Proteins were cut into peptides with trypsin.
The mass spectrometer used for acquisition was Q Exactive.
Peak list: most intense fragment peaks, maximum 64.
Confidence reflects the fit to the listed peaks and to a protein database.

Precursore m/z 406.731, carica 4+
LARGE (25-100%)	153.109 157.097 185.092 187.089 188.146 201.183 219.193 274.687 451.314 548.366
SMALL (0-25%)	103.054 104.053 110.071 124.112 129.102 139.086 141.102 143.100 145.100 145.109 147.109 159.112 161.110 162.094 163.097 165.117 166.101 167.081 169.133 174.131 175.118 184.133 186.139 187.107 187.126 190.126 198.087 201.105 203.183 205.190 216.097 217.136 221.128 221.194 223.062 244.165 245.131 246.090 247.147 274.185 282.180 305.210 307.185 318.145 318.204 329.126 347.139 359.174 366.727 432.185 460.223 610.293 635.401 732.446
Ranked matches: {"IMNTFSVVPSPK[+304.2054]": 0.99}
Calculated monoisotopic mass: 1622.9009 Da
Matched intensity: 34%
Backbone bonds with an ion: 7 of 11
Observed mass: 1622.895 Da
Interpreted peaks:
m/z 274.687: y2 2+
m/z 451.314: y1
m/z 548.366: y2
m/z 217.136: a2
m/z 635.401: y3
m/z 305.210: whole tag
m/z 245.131: b2
m/z 347.139: internal MNT
m/z 104.053: imm. M
m/z 329.126: internal MNT-H2O
m/z 318.204: y3 2+
m/z 359.174: b3
m/z 366.727: y4 2+
m/z 732.446: y4
m/z 460.223: b4